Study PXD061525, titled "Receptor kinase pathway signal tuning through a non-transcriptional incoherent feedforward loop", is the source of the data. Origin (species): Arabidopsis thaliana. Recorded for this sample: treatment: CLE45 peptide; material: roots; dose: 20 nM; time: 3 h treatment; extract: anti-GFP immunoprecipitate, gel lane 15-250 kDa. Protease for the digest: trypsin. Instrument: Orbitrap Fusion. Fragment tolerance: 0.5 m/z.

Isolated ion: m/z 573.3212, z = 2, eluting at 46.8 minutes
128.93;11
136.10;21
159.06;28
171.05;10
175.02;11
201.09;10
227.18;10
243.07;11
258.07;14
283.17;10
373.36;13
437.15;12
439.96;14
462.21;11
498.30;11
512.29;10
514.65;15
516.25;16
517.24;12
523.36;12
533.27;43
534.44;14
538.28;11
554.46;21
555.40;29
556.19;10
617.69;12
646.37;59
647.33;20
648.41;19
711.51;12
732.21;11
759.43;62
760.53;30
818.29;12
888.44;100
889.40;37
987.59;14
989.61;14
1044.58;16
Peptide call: TGVELLC(+57.02)VVR (prob. 0.99)
Calculated mass: 1144.6274 Da | Intensity explained: 59% | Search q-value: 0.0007
Identified fragments:
128.93;11 <?>
136.10;21 <?>
159.06;28 <b2>
171.05;10 <?>
175.02;11 <y1>
201.09;10 <?>
227.18;10 <?>
243.07;11 <?>
258.07;14 <b3>
283.17;10 <?>
373.36;13 <y3>
437.15;12 <?>
439.96;14 <?>
462.21;11 <?>
498.30;11 <?>
512.29;10 <?>
514.65;15 <?>
516.25;16 <y4-NH3>
517.24;12 <?>
523.36;12 <?>
533.27;43 <y4>
534.44;14 <y4 M+1>
538.28;11 <?>
554.46;21 <?>
555.40;29 <?>
556.19;10 <?>
617.69;12 <?>
646.37;59 <y5>
647.33;20 <y5 M+1>
648.41;19 <?>
711.51;12 <?>
732.21;11 <?>
759.43;62 <y6>
760.53;30 <y6 M+1>
818.29;12 <?>
888.44;100 <y7>
889.40;37 <y7 M+1>
987.59;14 <y8>
989.61;14 <?>
1044.58;16 <y9>